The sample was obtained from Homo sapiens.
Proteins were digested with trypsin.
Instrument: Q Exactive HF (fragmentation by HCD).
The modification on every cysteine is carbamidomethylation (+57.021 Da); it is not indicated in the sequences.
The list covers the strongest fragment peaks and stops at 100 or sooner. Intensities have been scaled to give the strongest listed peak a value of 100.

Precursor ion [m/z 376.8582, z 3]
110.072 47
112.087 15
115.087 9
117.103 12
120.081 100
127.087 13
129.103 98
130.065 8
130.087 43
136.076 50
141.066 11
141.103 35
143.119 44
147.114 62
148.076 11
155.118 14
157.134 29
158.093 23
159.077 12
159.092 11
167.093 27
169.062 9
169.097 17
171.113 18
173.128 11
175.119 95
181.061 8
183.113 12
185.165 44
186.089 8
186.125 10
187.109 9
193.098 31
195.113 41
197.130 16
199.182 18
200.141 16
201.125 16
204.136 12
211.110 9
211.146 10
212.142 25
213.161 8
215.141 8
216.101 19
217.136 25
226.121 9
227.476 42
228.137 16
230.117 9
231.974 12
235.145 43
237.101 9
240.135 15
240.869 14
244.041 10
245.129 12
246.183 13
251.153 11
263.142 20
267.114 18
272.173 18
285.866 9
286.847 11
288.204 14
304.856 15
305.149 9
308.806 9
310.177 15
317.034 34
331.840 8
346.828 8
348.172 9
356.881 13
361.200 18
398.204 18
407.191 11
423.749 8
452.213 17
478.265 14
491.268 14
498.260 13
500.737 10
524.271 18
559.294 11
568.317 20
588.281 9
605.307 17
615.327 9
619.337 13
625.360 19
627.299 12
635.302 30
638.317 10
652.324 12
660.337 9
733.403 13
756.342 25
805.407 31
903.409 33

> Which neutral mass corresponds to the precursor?
Using (m/z − 1.00728) × 3, the mass is 1127.553 Da.

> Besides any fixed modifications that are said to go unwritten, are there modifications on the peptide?
Negative.

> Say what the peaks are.
  110.072 Imm-H
  112.087 Imm-R-NH3
  120.081 Imm-F
  158.093 y(1)-NH3
  159.092 Imm-W
  175.119 y(1)
  305.149 y(4)-H2O++
  361.200 y(2)
  452.213 y(6)++
  498.260 y(3)
  500.737 y(7)++
  627.299 y(4)
  756.342 y(5)
  903.409 y(6)

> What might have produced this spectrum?
KPFEEHWR
Probability correct: 99%

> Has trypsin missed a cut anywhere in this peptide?
No missed cleavages.